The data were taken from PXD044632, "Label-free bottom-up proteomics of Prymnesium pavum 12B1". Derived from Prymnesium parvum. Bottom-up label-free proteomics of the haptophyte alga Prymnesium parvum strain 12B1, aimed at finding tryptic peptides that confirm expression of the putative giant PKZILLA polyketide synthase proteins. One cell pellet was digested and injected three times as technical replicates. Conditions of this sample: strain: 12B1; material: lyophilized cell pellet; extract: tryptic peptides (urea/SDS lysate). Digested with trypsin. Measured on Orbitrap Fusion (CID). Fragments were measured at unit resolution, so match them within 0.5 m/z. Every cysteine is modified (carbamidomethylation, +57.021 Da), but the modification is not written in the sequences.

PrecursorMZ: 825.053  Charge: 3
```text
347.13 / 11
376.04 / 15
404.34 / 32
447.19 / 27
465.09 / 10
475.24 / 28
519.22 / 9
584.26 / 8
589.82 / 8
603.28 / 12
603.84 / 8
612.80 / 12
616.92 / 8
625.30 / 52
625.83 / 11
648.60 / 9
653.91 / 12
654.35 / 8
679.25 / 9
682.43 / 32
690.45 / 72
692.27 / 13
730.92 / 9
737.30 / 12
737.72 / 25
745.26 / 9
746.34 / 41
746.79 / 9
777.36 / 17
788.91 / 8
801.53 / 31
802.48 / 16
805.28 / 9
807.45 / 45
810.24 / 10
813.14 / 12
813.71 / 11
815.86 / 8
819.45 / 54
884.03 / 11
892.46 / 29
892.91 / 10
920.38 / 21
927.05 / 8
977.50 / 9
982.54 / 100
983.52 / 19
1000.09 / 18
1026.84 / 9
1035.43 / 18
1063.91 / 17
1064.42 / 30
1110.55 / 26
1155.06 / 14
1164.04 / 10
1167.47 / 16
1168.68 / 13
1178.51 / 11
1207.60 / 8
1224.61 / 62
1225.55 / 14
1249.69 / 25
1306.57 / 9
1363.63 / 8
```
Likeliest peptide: KASGANYDLGSNAGGQYESQAGSIK (0.99)
Mods: none | Elemental formula: C103H161N31O40 | Theoretical neutral mass: 2472.1517 Da | Cleavages seen: 15 of 24 | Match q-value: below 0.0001 | Species: Prymnesium parvum | Residues whose order the peaks leave open: K1-Y7, S11-N12, S23-K25
Peak labels: 347.13 (y3); 404.34 (y4); 475.24 (y5); 589.82 (b12(2+)); 603.28 (y6); 612.80 (y12(2+)); 625.30 (b13(2+)); 648.60 (y13(2+)); 653.91 (b14(2+)); 682.43 (b15(2+)); 690.45 (y7); 692.27 (b7); 746.34 (b16(2+)); 777.36 (y16(2+)); 807.45 (b8); 819.45 (y8); 892.46 (b18(2+) or a9); 920.38 (b9); 927.05 (b19-H2O(2+)); 977.50 (b10); 982.54 (y9); 983.52 (y9 13C); 1000.09 (b20(2+)); 1035.43 (b21(2+)); 1063.91 (b22(2+)); 1110.55 (y10); 1155.06 (b24-H2O(2+)); 1164.04 (b24(2+) or y24-H2O(2+)); 1167.47 (y11); 1178.51 (b12); 1207.60 (y12-NH3); 1224.61 (y12); 1225.55 (y12 13C); 1249.69 (b13); 1306.57 (b14); 1363.63 (b15)